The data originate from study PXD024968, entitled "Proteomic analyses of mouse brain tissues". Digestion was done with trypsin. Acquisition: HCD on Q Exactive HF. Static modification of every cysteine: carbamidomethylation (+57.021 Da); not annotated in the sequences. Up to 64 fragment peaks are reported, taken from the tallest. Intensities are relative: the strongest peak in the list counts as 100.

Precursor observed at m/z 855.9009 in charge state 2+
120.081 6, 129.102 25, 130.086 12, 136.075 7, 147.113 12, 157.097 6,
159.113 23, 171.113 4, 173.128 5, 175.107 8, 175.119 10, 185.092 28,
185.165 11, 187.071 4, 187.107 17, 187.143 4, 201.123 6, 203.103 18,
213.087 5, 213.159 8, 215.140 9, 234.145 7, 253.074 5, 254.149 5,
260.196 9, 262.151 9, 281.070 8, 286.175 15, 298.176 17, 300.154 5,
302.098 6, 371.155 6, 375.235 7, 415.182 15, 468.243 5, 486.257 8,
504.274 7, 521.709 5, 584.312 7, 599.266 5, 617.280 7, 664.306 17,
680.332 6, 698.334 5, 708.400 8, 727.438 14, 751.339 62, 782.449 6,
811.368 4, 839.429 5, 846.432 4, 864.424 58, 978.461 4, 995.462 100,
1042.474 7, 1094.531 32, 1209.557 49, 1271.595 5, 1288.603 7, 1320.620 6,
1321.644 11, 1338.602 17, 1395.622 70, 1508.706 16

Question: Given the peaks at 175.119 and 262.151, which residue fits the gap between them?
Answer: Here the gap is 87.032, a match for serine (S) with its residue mass of 87.032.

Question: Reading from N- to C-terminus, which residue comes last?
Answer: R = arginine.

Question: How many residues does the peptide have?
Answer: Length: 15 residues.

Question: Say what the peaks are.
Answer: 175.12 y1 +R; 262.15 y2 +S; 375.24 y3 +L; 504.27 y4 +E; 664.31 y5 +C; 751.34 y6 +S; 864.42 y7 +L; 995.46 y8 +M; 1094.53 y9 +V; 1209.56 y10 +D; 1338.60 y11 +E; 1395.62 y12 +G; 1508.71 y13 +L; 203.10 b2 +TT; 617.28 b6; 185.09 b2-H2O; 298.18 b3-H2O; 599.27 b6-H2O; 698.33 b7-H2O; 175.11 a2; 171.11 internal LG; 173.13 internal LS-CO; 187.07 internal GE; 187.14 internal TL-CO; 201.12 internal LS; 215.14 internal TL; 300.15 internal LGE; 302.10 internal GED; 415.18 internal LGED

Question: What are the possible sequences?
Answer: TTLGEDVMLSCELSR (0.90)

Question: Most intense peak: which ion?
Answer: It is y8 at m/z 995.462: the last 8 residues (MLSCELSR), charge 1+.